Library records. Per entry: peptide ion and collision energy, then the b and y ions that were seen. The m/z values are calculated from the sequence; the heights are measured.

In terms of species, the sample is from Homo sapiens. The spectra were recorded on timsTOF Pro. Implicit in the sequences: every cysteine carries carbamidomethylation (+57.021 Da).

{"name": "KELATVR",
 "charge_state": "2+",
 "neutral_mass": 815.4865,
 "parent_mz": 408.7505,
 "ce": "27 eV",
 "data": {"371.229": [31, "b3"],"375.235": [37, "y3"],"446.272": [63, "y4"],"543.314": [36, "b5"],"559.356": [100, "y5"],"688.399": [81, "y6"]}}

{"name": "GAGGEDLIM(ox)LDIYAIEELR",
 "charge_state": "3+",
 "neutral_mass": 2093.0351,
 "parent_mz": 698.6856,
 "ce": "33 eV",
 "data": {"330.190": [100, "y5(2+)"],"546.288": [67, "y4"],"600.262": [25, "b7"],"659.372": [45, "y5"],"713.346": [83, "b8"],"730.409": [42, "y6"],"860.382": [56, "b9"],"893.473": [30, "y7"],"1088.493": [21, "b11"],"1201.577": [32, "b12"],"1234.668": [75, "y10"]}}

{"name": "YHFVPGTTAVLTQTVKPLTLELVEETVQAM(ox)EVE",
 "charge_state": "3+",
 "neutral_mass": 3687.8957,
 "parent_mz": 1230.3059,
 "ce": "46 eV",
 "data": {"301.130": [49, "b2"],"547.266": [100, "b4"],"594.244": [50, "y5"],"722.303": [64, "y6"],"821.371": [30, "y7"],"1073.542": [22, "b10"],"1180.504": [8, "y10"],"1205.673": [90, "b22(2+)"],"1255.207": [44, "b23(2+)"],"1583.855": [48, "b29(2+)"]}}

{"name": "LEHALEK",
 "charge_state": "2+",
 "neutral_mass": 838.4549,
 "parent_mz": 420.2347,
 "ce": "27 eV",
 "data": {"276.155": [100, "y2"],"380.193": [44, "b3"],"389.239": [51, "y3"],"451.230": [26, "b4"],"460.277": [41, "y4"],"564.314": [58, "b5"],"597.336": [76, "y5"],"693.357": [39, "b6"],"726.378": [37, "y6"]}}

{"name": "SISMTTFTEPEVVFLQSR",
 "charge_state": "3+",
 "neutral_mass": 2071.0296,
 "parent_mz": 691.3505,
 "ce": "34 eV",
 "data": {"288.155": [100, "b3"],"390.210": [92, "y3"],"419.196": [93, "b4"],"503.294": [74, "y4"],"520.244": [53, "b5"],"650.362": [59, "y5"],"749.430": [55, "y6"],"848.499": [56, "y7"],"977.541": [52, "y8"],"998.450": [32, "b9"],"1074.594": [53, "y9"],"1422.682": [7, "b13"]}}

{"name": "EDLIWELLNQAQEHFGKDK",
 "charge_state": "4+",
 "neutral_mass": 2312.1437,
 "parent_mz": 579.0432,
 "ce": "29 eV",
 "data": {"262.140": [100, "y2"],"358.161": [28, "b3"],"447.256": [40, "y4"],"471.245": [33, "b4"],"530.265": [41, "y9(2+)"],"594.325": [15, "y5"],"651.315": [85, "y11(2+)"],"657.324": [33, "b5"],"707.857": [41, "y12(2+)"],"731.383": [46, "y6"],"764.399": [55, "y13(2+)"],"786.367": [18, "b6"],"860.420": [34, "b14(2+)"],"860.426": [26, "y7"],"899.451": [26, "b7"],"988.485": [9, "y8"],"1012.535": [44, "b8"],"1059.522": [4, "y9"]}}